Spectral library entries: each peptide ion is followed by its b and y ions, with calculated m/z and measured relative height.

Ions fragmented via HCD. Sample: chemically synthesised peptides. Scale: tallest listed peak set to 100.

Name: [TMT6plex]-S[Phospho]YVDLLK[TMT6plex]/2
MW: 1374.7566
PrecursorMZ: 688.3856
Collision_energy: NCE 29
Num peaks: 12
376.28 64 y(1)
397.17 56 b(1)
489.36 29 y(2)
560.23 6 b(2)
602.44 100 y(3)
659.30 30 b(3)
717.47 46 y(4)
774.33 51 b(4)
816.54 22 y(5)
887.41 13 b(5)
979.60 38 y(6)
1000.50 18 b(6)

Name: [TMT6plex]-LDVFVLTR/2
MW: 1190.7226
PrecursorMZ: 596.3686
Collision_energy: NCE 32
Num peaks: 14
175.12 50 y(1)
276.17 5 y(2)
343.25 18 b(1)
389.25 6 y(3)
458.28 65 b(2)
488.32 5 y(4)
557.35 25 b(3)
635.39 13 y(5)
704.42 69 b(4)
734.46 76 y(6)
803.49 100 b(5)
849.48 42 y(7)
916.57 54 b(6)
1017.62 27 b(7)

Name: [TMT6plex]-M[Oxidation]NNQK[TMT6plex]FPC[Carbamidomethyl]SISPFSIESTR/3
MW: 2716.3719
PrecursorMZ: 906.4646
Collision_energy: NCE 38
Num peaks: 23
175.12 73 y(1)
276.17 12 y(2)
363.20 78 y(3)
468.74 8 y(8)++
492.24 21 y(4)
545.81 39 b(5)++
605.33 33 y(5)
619.34 47 b(6)++
692.36 24 y(6)
747.88 9 b(8)++
791.40 15 b(9)++
839.43 17 y(7)
891.46 24 b(11)++
936.48 100 y(8)
993.02 16 y(15)++
1023.51 73 y(9)
1057.05 18 y(16)++
1114.07 12 y(17)++
1136.59 14 y(10)
1171.09 16 y(18)++
1223.63 18 y(11)
1383.66 10 y(12)
1480.71 68 y(13)

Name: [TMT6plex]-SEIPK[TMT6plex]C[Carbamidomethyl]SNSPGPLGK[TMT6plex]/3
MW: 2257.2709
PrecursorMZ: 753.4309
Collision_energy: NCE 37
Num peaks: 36
317.20 13 b(1)
322.22 12 y(4)++
350.73 3 y(5)++
376.28 21 y(1)
399.26 13 y(6)++
433.30 40 y(2)
442.77 4 y(7)++
446.24 67 b(2)
507.32 12 b(5)++
546.38 9 y(3)
559.33 56 b(3)
587.34 8 b(6)++
630.85 7 b(7)++
643.43 35 y(4)
656.38 2 b(4)
687.88 54 b(8)++
700.46 32 y(5)
731.39 67 b(9)++
779.92 4 b(10)++
797.51 100 y(6)
808.43 24 b(11)++
850.48 74 y(12)++
884.54 23 y(7)
907.02 15 y(13)++
913.50 10 b(13)++
942.01 6 b(14)++
971.55 7 y(14)++
998.58 8 y(8)
1013.64 3 b(5)
1085.62 10 y(9)
1173.67 2 b(6)
1245.65 10 y(10)
1374.75 9 b(8)
1461.78 8 b(9)
1615.85 2 b(11)
1699.96 2 y(12)

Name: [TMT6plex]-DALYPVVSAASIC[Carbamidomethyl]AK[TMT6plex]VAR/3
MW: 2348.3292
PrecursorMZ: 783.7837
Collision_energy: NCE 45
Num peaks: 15
175.12 32 y(1)
345.20 57 b(1)
416.23 66 b(2)
529.32 100 b(3)
692.38 98 b(4)
773.52 5 y(5)
789.43 9 b(5)
888.50 14 b(6)
933.55 3 y(6)
1046.63 5 y(7)
1133.67 4 y(8)
1204.70 7 y(9)
1362.77 8 y(11)
1461.84 5 y(12)
1657.96 4 y(14)

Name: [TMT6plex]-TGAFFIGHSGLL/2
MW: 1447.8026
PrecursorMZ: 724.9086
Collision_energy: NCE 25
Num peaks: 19
245.19 2 y(2)
331.22 3 b(1)
389.24 4 y(4)
459.28 3 b(3)
526.30 10 y(5)
530.79 40 b(8)++
531.29 27 y(10)++
574.31 51 b(9)++
583.32 16 y(6)
602.82 60 b(10)++
606.34 7 b(4)
659.36 100 b(11)++
696.40 4 y(7)
753.41 13 b(5)
843.47 1 y(8)
866.50 14 b(6)
923.52 18 b(7)
1060.58 5 b(8)
1061.58 4 y(10)

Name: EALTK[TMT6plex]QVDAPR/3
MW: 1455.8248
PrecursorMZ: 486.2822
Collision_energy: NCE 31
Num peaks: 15
175.12 41 y(1)
201.09 25 b(2)
272.17 12 y(2)
279.16 2 y(5)++
314.17 7 b(3)
343.21 71 y(3)
415.22 3 b(4)
458.24 100 y(4)
521.81 54 y(7)++
557.30 54 y(5)
572.34 79 y(8)++
628.88 43 y(9)++
664.40 5 y(10)++
685.36 74 y(6)
772.48 3 b(5)

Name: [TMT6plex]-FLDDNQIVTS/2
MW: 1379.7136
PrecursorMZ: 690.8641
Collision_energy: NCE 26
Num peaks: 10
207.10 16 y(2)
306.17 4 y(3)
377.24 2 b(1)
490.32 7 b(2)
605.35 10 b(3)
720.38 11 b(4)
834.42 9 b(5)
962.48 100 b(6)
1075.56 48 b(7)
1174.63 26 b(8)

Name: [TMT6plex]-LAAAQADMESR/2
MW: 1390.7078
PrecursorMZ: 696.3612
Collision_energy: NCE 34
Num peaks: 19
175.12 44 y(1)
262.15 88 y(2)
343.25 57 b(1)
391.19 5 y(3)
414.29 54 b(2)
485.33 62 b(3)
522.23 100 y(4)
556.37 46 b(4)
637.26 8 y(5)
684.42 30 b(5)
708.30 8 y(6)
755.46 10 b(6)
836.36 7 y(7)
870.49 60 b(7)
907.39 15 y(8)
978.43 23 y(9)
1001.53 7 b(8)
1049.47 45 y(10)
1130.57 8 b(9)

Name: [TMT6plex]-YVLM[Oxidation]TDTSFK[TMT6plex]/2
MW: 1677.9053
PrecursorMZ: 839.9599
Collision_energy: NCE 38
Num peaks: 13
376.28 44 y(1)
393.23 100 b(1)
492.30 81 b(2)
523.34 22 y(2)
605.39 45 b(3)
610.38 23 y(3)
711.42 45 y(4)
752.42 3 b(4)
826.45 24 y(5)
927.50 16 y(6)
968.50 4 b(6)
1074.53 3 y(7)
1187.62 2 y(8)

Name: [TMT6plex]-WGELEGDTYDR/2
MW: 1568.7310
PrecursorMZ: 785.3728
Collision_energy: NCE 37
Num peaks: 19
175.12 100 y(1)
290.15 7 y(2)
416.25 24 b(1)
453.21 6 y(3)
473.27 9 b(2)
554.26 84 y(4)
602.31 42 b(3)
669.28 3 y(5)
715.40 25 b(4)
726.31 22 y(6)
844.44 20 b(5)
855.35 6 y(7)
901.46 6 b(6)
968.43 12 y(8)
1016.49 41 b(7)
1097.47 4 y(9)
1117.54 8 b(8)
1154.50 20 y(10)
1395.63 18 b(10)

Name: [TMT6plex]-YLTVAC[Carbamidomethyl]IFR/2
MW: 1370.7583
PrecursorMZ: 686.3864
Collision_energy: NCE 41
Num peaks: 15
175.12 100 y(1)
322.19 18 y(2)
393.23 73 b(1)
435.27 14 y(3)
506.32 41 b(2)
595.30 8 y(4)
607.37 78 b(3)
666.34 19 y(5)
706.43 62 b(4)
765.41 14 y(6)
777.47 83 b(5)
866.46 30 y(7)
937.50 38 b(6)
979.54 36 y(8)
1050.59 3 b(7)